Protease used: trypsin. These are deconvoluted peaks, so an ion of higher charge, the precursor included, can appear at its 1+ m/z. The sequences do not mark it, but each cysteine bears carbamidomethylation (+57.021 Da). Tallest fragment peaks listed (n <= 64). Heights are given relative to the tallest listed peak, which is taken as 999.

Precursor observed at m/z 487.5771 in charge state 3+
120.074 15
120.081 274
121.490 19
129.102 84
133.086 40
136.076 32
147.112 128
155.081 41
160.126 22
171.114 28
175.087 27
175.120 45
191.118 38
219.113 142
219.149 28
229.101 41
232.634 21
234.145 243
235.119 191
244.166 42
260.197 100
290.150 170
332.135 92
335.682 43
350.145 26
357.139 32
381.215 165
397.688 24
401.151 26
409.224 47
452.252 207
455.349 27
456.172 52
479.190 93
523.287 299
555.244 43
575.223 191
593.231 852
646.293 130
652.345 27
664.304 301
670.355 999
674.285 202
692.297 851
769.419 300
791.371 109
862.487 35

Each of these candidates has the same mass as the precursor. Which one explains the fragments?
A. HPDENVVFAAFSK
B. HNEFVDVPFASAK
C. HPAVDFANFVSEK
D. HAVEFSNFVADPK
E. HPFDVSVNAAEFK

A (HPDENVVFAAFSK). Totals of matched b and y ions: 14 for A, 2 for B, 2 for C, 3 for D and 2 for E.

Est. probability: 99%
Ion assignments:
ion	m/z
y1	147.11
y2	234.15
y3	381.22
y4	452.25
y5	523.29
y6	670.36
y6^2	335.68
y7	769.42
b2	235.12
b3	350.15
b4	479.19
b5	593.23
b6	692.30
b7	791.37
y1-H2O	129.10
y6-H2O	652.35
b3-H2O	332.14
b5-H2O	575.22
b6-H2O	674.29
a6	664.30
int. FA-CO	191.12
int. FA	219.11
int. FAA	290.15
int. PDEN	456.17
int. PDENV	555.24
imm. F	120.08